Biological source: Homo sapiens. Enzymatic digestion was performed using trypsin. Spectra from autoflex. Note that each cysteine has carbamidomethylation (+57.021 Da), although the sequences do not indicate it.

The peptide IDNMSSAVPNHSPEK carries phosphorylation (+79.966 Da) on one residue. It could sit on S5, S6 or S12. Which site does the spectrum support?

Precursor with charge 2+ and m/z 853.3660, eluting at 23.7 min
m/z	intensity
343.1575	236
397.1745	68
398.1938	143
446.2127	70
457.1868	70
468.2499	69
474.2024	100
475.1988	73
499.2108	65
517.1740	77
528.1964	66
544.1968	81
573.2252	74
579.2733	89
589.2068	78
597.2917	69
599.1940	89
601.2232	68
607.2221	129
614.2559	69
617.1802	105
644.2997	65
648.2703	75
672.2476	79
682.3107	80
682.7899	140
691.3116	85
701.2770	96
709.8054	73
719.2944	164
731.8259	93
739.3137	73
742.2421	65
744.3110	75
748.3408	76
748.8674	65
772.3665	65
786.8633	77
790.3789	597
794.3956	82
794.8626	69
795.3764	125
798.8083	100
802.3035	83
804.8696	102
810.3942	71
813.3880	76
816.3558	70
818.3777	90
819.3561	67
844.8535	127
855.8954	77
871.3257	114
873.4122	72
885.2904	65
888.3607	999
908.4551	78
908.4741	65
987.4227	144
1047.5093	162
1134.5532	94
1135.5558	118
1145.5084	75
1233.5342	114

Take b7 at 719.2944, y7 at 888.3607 and y8 at 987.4227: this evidence fits S12 and not S6. The modification must be on S12, not on S5, to fit b7 at 719.2944, y7 at 888.3607 and y8 at 987.4227. Result: site S12, IDNMSSAVPNHS[Phospho]PEK.

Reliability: secure
Ion assignments: 343.1575 b3, 474.2024 b4, 544.1968 b5-NH3, 648.2703 b6, 691.3116 a7, 719.2944 b7, 739.3137 y13^2+, 790.3789 y7-H3PO4, 818.3777 b8, 844.8535 prec-NH3^2+, 871.3257 y7-NH3, 888.3607 y7, 987.4227 y8, 1047.5093 y10-H3PO4, 1134.5532 y11-H3PO4, 1135.5558 y11-H3PO4 M+1, 1145.5084 y10